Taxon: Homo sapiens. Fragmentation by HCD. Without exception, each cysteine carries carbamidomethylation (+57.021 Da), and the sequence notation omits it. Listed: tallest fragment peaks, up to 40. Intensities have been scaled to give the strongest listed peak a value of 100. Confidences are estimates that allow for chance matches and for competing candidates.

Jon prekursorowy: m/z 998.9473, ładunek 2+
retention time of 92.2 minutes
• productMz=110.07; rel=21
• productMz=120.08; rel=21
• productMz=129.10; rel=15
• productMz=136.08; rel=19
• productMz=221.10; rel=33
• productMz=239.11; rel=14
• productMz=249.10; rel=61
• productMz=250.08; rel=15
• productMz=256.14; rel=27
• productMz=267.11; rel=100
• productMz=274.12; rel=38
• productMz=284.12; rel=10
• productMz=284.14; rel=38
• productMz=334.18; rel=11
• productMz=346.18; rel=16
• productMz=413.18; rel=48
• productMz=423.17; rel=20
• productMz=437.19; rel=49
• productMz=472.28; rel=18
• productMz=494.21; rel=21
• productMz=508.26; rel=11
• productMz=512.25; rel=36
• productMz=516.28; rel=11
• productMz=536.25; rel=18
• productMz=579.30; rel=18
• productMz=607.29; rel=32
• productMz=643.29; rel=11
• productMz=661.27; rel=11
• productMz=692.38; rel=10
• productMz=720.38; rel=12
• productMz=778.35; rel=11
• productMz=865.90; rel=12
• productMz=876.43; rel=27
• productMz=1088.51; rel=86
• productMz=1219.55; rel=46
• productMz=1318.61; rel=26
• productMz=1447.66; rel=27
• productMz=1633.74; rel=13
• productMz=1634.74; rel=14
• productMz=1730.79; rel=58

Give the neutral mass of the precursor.
1995.880 Da, obtained as 2 × (m/z − 1.00728).

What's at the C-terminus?
Residue: aspartate (D).

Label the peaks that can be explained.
[(110.07, "Imm-H"), (120.08, "Imm-F"), (136.08, "Imm-Y"), (239.11, "a2"), (249.10, "b2-H2O"), (256.14, "internal PW-CO"), (267.11, "b2"), (284.14, "internal PW"), (413.18, "internal PWE"), (512.25, "internal PWEV"), (643.29, "internal PWEVM"), (661.27, "b5-H2O"), (778.35, "b6"), (865.90, "y13++"), (876.43, "y6"), (1088.51, "y8"), (1219.55, "y9"), (1318.61, "y10"), (1447.66, "y11"), (1633.74, "y12"), (1634.74, "y12 isotope"), (1730.79, "y13")]

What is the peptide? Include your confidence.
EHPWEVMPDLYFYRD
Reliability: 99%

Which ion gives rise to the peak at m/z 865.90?
That peak, m/z 865.90, is y13++: the last 13 residues (PWEVMPDLYFYRD), charge 2+.

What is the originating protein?
Small ribosomal subunit protein uS2B (RPSA2, A0A8I5KQE6), residues 192 to 206 (other genes whose proteins hold it: 1).